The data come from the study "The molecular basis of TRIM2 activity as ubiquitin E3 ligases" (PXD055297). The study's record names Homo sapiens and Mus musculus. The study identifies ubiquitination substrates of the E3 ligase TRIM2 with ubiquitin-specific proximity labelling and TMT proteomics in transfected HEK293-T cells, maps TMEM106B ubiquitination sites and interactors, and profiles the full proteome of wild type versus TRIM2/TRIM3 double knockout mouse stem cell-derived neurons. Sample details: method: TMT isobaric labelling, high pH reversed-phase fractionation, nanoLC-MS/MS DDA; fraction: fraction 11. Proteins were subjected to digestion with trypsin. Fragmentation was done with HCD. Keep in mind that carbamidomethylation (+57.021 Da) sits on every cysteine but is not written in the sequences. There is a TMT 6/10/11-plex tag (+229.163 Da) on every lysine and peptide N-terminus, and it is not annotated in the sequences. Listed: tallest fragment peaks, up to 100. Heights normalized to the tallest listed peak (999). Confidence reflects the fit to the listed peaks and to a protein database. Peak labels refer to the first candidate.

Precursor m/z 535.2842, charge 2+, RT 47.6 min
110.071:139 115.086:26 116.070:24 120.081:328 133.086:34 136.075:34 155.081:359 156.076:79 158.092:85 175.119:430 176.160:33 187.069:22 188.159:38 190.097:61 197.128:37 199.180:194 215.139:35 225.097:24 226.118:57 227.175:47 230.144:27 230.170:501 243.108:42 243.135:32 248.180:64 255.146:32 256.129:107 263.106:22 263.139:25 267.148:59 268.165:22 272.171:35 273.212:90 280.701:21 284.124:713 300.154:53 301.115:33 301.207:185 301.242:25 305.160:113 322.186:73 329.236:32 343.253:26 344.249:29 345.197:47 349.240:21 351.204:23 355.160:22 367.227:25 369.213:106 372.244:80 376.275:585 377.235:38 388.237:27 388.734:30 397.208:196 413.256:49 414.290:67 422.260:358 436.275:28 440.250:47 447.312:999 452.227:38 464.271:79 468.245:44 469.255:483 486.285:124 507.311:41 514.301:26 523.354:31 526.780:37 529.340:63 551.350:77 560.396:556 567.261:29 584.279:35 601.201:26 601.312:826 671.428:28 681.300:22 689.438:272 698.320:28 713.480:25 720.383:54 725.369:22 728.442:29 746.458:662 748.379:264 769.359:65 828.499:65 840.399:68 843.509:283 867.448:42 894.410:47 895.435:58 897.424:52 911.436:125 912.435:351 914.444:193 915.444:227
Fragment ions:
175.119,y1 +R
322.186,y2 +F
469.255,y3 +F
584.279,y4 +D
698.320,y5 +N
769.359,y6 +A
301.207,b1 +A
372.244,b2 +A
486.285,b3 +N
601.312,b4 +D
748.379,b5 +F
158.092,y1-NH3
305.160,y2-NH3
452.227,y3-NH3
567.261,y4-NH3
681.300,y5-NH3
273.212,a1
344.249,a2
720.383,a5
301.115,int(AND)
120.081,Imm-F
230.170,cleaved tag
Shortlist: {"AANDFFR": "99%"}
Calculated mass: 1068.5555 Da
Error: -1.6 ppm
Bond coverage: 6 of 6
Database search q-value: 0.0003
Termini: one end was not made by the enzyme
Order taken from the database: none